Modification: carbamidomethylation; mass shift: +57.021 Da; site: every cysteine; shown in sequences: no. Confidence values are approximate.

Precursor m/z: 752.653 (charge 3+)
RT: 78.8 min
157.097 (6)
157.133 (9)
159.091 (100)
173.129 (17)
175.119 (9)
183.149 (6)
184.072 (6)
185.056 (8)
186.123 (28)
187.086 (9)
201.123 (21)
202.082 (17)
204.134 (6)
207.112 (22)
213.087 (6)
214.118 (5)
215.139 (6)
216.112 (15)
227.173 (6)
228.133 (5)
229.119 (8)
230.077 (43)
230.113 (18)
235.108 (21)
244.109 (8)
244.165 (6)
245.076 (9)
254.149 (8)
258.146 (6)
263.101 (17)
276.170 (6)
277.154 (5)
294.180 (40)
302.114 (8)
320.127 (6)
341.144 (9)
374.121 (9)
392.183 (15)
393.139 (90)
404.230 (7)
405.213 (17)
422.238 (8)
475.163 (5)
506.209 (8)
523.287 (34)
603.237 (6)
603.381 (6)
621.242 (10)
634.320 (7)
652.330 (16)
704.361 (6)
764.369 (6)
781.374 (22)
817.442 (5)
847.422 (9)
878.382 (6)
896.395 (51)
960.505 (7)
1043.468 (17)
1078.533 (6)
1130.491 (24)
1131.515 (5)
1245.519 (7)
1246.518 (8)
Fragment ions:
| m/z | ion |
|---|---|
| 294.180 | y2 |
| 422.238 | y3 |
| 523.287 | y4 |
| 652.330 | y5 |
| 781.374 | y6 |
| 896.395 | y7 |
| 1043.468 | y8 |
| 1130.491 | y9 |
| 1245.519 | y10 |
| 230.077 | b2 |
| 393.139 | b3 |
| 621.242 | b5 |
| 276.170 | y2-H2O |
| 277.154 | y2-NH3 |
| 404.230 | y3-H2O |
| 405.213 | y3-NH3 |
| 634.320 | y5-H2O |
| 878.382 | y7-H2O |
| 603.237 | b5-H2O |
| 202.082 | a2 |
| 201.123 | internal ID-CO |
| 207.112 | internal SF-CO |
| 216.112 | internal GW-CO |
| 229.119 | internal ID |
| 230.113 | internal TQ |
| 235.108 | internal SF |
| 244.109 | internal GW |
| 245.076 | internal DE |
| 263.101 | internal DF |
| 302.114 | internal WD |
| 392.183 | internal DYI |
| 475.163 | internal DEET |
| 159.091 | immonium W |
| 1246.518 | y10 iso1 |
Ranking:
1. NDYIDFGWDSFDEETQFK	0.99
PTMs: none
Elemental formula: C103H134N22O36
Calculated mass: 2254.9331 Da
Explained intensity: 75%
Cleavages seen: 12 of 17
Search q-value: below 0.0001
Observed mass: 2254.937 Da
Stretches of unproven order: N1-D2, I4-D5, F6-W8, F17-K18

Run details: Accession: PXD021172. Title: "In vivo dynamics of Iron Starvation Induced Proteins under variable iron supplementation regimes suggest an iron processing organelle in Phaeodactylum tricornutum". The sample was prepared from Phaeodactylum tricornutum. Sample conditions: material: cells. The proteins had been digested by trypsin. Acquisition was done on Q Exactive Plus.